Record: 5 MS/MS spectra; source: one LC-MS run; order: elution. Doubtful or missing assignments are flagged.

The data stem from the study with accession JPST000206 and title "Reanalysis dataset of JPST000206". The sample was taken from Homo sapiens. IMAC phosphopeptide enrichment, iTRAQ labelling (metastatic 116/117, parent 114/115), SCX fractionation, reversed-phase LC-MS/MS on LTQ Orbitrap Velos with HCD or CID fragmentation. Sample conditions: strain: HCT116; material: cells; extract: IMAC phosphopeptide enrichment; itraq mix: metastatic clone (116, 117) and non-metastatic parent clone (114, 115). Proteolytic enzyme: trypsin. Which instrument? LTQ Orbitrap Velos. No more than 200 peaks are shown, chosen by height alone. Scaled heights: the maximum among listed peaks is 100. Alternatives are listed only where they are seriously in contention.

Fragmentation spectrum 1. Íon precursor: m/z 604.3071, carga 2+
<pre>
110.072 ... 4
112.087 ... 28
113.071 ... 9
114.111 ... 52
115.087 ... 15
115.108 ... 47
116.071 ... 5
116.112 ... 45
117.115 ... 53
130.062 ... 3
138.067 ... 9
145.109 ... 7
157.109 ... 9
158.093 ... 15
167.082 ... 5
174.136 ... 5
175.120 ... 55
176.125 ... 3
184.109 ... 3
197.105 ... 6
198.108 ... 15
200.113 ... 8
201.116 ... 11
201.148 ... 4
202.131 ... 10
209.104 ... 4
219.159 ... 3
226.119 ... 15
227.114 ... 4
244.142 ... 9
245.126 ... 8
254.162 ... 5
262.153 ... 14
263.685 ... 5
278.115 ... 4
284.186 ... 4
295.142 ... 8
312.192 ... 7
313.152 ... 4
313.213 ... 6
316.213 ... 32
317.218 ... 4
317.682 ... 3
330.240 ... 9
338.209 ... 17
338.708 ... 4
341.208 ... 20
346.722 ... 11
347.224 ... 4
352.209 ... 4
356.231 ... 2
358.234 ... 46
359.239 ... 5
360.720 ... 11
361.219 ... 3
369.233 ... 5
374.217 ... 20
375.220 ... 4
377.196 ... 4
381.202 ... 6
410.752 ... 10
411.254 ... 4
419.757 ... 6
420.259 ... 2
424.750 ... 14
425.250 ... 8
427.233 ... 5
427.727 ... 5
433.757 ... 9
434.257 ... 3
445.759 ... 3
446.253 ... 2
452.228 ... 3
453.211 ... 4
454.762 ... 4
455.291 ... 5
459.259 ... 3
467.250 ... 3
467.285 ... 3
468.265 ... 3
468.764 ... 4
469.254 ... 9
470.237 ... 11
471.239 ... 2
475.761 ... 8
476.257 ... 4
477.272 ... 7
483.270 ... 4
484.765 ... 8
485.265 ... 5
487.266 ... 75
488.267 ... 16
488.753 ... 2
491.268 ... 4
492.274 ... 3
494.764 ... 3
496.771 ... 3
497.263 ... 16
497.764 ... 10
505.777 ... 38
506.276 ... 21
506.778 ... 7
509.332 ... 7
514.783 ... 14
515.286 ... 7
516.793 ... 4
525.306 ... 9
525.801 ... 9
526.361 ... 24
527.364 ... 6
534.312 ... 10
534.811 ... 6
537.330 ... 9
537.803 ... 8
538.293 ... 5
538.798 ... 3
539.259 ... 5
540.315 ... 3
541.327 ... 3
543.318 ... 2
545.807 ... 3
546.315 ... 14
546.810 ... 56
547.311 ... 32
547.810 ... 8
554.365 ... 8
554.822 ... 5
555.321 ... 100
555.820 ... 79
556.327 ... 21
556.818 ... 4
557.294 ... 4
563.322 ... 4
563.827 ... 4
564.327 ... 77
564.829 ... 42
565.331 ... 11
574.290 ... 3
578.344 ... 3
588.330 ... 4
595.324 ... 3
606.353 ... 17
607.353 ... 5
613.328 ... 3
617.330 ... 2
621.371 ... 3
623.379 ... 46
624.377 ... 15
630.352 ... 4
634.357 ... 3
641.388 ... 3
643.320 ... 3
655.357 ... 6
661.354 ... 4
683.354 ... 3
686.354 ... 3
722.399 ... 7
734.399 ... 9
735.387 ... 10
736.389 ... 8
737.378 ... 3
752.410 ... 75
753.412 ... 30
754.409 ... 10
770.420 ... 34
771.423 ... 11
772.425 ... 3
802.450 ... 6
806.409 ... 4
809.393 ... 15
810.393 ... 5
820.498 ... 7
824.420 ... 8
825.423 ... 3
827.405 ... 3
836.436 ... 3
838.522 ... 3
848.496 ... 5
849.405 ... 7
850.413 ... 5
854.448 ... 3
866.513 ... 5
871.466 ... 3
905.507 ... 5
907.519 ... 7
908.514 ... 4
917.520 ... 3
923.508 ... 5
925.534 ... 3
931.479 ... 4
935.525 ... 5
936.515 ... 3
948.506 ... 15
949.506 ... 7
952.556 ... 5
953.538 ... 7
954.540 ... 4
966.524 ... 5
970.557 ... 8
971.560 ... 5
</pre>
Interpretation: (+144.10)-GRPVS(+79.97)PQSR, 0.95
Modifications: an iTRAQ 4-plex tag on the N-terminus and phosphorylation on S5
Elemental formula: C44[13C]3H83N17[15N]O17P
Organism: Homo sapiens
Stretches of unproven order: P6-Q7
Assignments: 555.321: precursor-H3PO4(2+), 555.820: precursor-H3PO4(2+) iso1, 752.410: y7-H3PO4, 487.266: y4, 175.120: y1, 117.115: tag reporter, 114.111: tag reporter, 115.108: tag reporter, 623.379: b5-H3PO4, 358.234: b2, 116.112: tag reporter, 753.412: y7-H3PO4 iso1, 112.087: immonium R-NH3, 526.361: a4, 556.327: precursor-H3PO4(2+) iso2, 341.208: b2-NH3, 488.267: y4 iso1, 226.119: internal PQ, 158.093: y1-NH3, 624.377: b5-H3PO4 iso1, 424.750: b7-H3PO4(2+), 262.153: y2, 470.237: y4-NH3, 360.720: b6-H3PO4(2+), 754.409: y7-H3PO4 iso2, 202.131: b1, 157.109: y1-H2O, 330.240: a2, 537.330: b4-NH3, 469.254: y4-H2O, 244.142: y4(2+), 295.142: internal PQS-H2O, 425.250: b7-H3PO4(2+) iso1, 245.126: y2-NH3, 554.365: b4, 145.109: cleaved tag, 312.192: b5-H3PO4(2+), 655.357: y6-H3PO4, 527.364: a4 iso1, 359.239: b2 iso1, 455.291: b3, 174.136: a1, 935.525: b8-H3PO4, 848.496: b7-H3PO4, 254.162: internal RP, 313.152: internal PQS, 454.762: y8-H3PO4(2+), 936.515: b8-H3PO4 iso1, 468.265: b8-H3PO4(2+), 361.219: b6-H3PO4(2+) iso1, 176.125: y1 iso1, 471.239: y4-NH3 iso1

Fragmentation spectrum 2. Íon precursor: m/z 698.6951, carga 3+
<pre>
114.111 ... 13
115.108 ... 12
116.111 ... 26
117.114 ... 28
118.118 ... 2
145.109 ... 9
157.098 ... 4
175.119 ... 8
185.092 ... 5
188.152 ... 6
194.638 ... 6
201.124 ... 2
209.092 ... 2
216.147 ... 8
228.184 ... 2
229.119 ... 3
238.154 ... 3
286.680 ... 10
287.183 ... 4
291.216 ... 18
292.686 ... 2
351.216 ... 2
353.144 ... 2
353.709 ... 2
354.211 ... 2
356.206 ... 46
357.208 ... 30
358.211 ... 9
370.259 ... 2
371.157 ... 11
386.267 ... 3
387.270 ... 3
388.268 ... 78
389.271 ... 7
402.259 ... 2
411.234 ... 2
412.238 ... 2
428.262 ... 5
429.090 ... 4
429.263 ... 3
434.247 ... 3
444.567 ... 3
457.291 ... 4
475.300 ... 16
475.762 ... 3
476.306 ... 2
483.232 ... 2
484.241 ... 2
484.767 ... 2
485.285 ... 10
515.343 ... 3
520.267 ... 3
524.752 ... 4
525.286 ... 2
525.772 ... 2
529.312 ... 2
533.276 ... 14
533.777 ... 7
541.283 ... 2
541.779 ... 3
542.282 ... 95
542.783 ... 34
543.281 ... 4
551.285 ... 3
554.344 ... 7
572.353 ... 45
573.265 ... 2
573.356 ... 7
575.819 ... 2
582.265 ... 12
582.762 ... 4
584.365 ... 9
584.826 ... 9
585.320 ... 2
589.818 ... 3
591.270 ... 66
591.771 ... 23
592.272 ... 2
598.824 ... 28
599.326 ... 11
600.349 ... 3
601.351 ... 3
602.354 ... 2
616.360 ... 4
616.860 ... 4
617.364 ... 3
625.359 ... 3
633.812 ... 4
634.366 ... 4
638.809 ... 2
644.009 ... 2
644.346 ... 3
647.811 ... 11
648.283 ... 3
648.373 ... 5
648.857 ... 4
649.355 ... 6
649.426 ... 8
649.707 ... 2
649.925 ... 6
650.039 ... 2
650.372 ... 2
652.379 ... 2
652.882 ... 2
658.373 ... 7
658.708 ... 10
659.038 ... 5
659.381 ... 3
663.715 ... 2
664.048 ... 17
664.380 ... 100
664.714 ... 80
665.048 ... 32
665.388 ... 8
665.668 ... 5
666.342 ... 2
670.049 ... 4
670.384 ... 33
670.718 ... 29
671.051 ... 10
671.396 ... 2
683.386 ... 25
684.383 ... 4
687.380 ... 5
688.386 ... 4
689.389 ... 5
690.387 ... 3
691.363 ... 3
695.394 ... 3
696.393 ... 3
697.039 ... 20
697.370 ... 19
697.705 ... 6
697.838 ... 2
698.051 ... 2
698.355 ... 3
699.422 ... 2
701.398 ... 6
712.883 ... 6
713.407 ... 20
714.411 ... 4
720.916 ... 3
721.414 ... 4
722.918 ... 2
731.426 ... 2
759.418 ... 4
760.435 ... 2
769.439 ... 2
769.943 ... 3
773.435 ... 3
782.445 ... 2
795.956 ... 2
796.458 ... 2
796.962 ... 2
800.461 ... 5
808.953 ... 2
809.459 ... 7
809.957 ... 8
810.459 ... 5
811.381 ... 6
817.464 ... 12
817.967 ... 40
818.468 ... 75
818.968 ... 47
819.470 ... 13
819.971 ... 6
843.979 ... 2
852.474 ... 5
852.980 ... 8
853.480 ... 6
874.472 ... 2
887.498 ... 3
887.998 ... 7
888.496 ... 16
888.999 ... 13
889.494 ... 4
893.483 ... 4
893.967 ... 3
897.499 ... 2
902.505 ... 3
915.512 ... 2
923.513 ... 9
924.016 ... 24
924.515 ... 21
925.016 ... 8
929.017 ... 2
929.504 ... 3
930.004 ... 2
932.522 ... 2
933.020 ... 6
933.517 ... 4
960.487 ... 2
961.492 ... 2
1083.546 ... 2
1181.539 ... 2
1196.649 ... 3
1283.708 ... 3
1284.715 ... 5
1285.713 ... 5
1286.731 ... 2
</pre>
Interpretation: (+144.10)-TRLS(+79.97)EPGTDLVEPSPK(+144.10), 0.90
Modifications: an iTRAQ 4-plex tag on the N-terminus, phosphorylation on S4 and an iTRAQ 4-plex tag on K16
Elemental formula: C82[13C]6H149N22[15N]2O32P
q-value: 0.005
Organism: Homo sapiens
Stretches of unproven order: T1-R2, S4-E5, P6-G7, T8-D9
Assignments: 542.282: b9-H3PO4(2+), 388.268: y2, 591.270: b9(2+), 572.353: y4, 542.783: b9-H3PO4(2+) iso1, 117.114: tag reporter, 598.824: b10-H3PO4(2+), 116.111: tag reporter, 683.386: y5-H2O, 591.771: b9(2+) iso1, 713.407: b5-H3PO4, 291.216: y1, 475.300: y3, 114.111: tag reporter, 582.265: b9-H2O(2+), 115.108: tag reporter, 371.157: internal PGTD, 599.326: b10-H3PO4(2+) iso1, 647.811: b10(2+), 286.680: y4(2+), 145.109: cleaved tag, 584.826: y10-H2O(2+), 584.365: b4-H3PO4, 554.344: y4-H2O, 573.356: y4 iso1, 389.271: y2 iso1, 811.381: b5, 712.883: b12-H3PO4(2+), 194.638: y2(2+), 701.398: y5, 185.092: internal PS, 800.461: y6, 684.383: y5-H2O iso1, 543.281: b9-H3PO4(2+) iso2, 714.411: b5-H3PO4 iso1, 524.752: b8-H2O(2+), 582.762: b9-H2O(2+) iso1, 157.098: internal PS-CO, 287.183: y4(2+) iso1, 457.291: y3-H2O, 515.343: b3, 229.119: internal DL, 238.154: y3(2+), 434.247: b7-H3PO4(2+), 1283.708: y11, 1196.649: b10-H3PO4, 1181.539: b9, 585.320: y10-H2O(2+) iso1, 484.241: internal PGTDL, 402.259: b2, 592.272: b9(2+) iso2, 484.767: b8-H3PO4(2+), 292.686: b4-H3PO4(2+), 638.809: b10-H2O(2+), 483.232: b7(2+), 118.118: tag reporter iso1, 201.124: internal DL-CO, 476.306: y3 iso1, 370.259: y2-H2O

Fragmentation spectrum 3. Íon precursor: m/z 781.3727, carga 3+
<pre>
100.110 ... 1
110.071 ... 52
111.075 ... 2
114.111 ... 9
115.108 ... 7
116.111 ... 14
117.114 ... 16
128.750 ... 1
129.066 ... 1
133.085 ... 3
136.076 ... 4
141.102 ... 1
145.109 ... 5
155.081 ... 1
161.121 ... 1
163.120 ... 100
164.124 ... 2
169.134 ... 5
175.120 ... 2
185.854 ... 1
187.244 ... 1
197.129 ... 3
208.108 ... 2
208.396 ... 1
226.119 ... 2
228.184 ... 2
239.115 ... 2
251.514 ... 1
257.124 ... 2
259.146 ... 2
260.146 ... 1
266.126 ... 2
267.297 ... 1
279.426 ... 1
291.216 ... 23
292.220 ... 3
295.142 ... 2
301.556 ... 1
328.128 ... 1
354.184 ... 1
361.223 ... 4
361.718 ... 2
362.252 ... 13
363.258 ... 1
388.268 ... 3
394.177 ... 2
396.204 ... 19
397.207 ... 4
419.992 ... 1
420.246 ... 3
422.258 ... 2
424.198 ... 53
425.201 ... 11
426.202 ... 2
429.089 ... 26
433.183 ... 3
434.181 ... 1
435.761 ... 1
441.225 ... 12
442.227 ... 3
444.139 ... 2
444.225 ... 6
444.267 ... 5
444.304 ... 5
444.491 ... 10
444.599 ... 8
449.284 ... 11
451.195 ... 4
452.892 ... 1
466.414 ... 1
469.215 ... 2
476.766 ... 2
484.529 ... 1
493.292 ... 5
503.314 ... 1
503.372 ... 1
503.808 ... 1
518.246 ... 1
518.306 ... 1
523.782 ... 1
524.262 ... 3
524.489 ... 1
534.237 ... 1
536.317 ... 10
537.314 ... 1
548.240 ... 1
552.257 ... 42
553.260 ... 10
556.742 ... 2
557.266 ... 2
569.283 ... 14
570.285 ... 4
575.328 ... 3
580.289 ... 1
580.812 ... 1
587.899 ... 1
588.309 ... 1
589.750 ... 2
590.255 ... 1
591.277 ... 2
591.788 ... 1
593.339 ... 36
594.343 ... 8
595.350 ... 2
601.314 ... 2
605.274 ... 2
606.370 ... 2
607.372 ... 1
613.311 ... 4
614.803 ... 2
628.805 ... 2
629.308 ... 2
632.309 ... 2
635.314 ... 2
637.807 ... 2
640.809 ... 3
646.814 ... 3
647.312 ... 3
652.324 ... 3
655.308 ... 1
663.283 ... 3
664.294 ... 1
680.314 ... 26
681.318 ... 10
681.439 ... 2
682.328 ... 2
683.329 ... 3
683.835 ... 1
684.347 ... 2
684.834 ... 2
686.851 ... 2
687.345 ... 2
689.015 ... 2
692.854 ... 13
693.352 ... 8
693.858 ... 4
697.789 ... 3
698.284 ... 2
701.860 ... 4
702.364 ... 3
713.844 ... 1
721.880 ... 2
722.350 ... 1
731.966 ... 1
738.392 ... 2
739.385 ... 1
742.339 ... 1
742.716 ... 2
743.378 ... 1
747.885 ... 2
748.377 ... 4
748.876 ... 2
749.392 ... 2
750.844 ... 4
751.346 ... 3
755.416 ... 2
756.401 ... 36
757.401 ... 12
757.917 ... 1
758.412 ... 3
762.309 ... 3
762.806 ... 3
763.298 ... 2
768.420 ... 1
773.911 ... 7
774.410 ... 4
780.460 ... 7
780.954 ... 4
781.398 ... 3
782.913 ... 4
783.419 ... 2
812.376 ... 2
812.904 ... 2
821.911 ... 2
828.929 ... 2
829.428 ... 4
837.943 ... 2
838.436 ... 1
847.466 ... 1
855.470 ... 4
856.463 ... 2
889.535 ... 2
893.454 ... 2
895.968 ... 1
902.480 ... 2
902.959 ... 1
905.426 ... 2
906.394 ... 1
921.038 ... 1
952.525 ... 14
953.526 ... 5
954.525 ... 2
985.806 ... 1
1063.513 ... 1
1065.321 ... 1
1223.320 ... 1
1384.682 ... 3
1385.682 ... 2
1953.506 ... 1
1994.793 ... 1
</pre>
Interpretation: none found

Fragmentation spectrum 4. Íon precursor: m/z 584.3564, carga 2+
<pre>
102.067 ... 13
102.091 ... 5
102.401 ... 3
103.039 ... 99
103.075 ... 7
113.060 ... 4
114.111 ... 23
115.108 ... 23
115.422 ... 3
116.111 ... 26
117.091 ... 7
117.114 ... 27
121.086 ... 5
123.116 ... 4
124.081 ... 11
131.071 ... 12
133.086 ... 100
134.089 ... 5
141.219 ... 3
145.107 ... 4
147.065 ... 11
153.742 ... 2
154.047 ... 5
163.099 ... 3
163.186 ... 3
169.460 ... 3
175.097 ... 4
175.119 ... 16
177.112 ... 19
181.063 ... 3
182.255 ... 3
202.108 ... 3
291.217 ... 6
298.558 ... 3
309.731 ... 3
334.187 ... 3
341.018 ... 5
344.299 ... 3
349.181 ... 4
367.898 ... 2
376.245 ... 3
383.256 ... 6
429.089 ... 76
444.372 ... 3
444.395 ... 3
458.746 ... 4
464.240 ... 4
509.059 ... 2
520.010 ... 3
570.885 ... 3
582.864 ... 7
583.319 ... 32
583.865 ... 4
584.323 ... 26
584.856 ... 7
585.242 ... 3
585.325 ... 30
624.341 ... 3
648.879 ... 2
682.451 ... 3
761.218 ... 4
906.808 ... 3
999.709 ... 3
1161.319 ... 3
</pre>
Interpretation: not identified

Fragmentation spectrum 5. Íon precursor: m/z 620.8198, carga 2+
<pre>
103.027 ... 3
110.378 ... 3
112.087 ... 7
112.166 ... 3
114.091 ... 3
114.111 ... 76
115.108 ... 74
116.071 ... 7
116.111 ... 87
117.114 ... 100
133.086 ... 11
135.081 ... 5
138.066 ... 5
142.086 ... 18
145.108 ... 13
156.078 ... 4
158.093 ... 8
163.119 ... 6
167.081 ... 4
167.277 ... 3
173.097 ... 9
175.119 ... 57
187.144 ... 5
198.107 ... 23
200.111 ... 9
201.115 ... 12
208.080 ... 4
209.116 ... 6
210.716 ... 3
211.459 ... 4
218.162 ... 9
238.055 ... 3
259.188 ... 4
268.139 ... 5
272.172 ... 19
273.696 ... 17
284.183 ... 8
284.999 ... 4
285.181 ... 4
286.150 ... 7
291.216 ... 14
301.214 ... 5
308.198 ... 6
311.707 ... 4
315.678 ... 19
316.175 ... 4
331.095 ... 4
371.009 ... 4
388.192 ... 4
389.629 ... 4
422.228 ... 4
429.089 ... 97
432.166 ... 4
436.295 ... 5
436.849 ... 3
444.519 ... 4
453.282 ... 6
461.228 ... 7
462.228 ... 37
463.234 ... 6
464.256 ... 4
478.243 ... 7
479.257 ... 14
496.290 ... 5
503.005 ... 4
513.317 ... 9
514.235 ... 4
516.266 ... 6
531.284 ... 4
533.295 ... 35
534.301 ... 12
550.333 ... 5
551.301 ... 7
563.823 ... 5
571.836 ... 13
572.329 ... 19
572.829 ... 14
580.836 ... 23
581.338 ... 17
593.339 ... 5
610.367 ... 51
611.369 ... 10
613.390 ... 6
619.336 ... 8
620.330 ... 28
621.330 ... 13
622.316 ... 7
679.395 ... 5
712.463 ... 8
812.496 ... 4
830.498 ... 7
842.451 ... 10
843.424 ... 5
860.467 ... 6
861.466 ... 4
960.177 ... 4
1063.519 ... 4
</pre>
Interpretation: unassigned